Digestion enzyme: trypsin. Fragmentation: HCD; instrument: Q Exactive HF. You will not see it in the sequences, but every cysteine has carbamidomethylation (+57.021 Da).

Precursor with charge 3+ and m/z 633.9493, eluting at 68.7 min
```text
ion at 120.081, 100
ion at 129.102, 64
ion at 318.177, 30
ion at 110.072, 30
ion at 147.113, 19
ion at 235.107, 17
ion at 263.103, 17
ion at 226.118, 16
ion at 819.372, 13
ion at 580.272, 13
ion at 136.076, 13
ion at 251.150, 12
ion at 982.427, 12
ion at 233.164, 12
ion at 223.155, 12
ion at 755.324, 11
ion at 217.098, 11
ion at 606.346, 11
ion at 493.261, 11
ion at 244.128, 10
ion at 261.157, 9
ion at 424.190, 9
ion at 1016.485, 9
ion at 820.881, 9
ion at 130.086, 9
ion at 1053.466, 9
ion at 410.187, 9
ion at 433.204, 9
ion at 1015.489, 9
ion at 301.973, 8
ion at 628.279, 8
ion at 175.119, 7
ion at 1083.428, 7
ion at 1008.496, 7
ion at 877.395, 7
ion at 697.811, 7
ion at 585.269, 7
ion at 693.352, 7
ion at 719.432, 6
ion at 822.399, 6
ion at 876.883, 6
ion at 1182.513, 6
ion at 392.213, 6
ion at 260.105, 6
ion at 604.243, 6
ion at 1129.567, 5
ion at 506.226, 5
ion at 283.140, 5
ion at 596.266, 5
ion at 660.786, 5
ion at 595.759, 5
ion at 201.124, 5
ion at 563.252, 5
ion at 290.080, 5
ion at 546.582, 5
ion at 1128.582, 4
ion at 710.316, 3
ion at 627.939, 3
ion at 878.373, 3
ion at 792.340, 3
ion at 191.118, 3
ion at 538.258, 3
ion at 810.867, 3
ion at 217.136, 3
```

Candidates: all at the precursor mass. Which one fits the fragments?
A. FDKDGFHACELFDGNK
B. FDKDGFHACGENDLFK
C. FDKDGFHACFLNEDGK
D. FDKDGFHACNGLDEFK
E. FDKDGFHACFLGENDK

Candidate A, FDKDGFHACELFDGNK. Matching the b and y ions to the spectrum gives 21 for A, 14 for B, 14 for C, 15 for D and 14 for E.

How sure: 0.99
Peak identities: H immonium = 110.072; F immonium = 120.081; y(1)-H2O = 129.102; y(1)-NH3 = 130.086; y(1) = 147.113; a(2) = 235.107; y(2)-NH3 = 244.128; y(2) = 261.157; b(2) = 263.103; internal CE = 290.080; y(3) = 318.177; b(7)++ = 424.190; y(4) = 433.204; b(4) = 506.226; y(14)+++ = 546.582; b(5) = 563.252; y(5) = 580.272; y(10)++ = 595.759; y(10)++ M+1 = 596.266; b(10)++ = 604.243; prec-H2O+++ = 627.939; prec-NH3+++ = 628.279; b(11)++ = 660.786; y(6) = 693.352; y(12)++ = 697.811; b(6) = 710.316; y(13)++ = 755.324; y(14)-NH3++ = 810.867; y(14)++ = 819.372; y(7) = 822.399; y(15)++ = 876.883; y(8) = 982.427; y(9) = 1053.466
Probably co-isolated: FLDDHPGGDEVILTSTGK, 3+, precursor 634.31. Ions: y(4) = 392.213; y(5) = 493.261; y(6) = 606.346; y(7) = 719.432; b(11) = 1182.513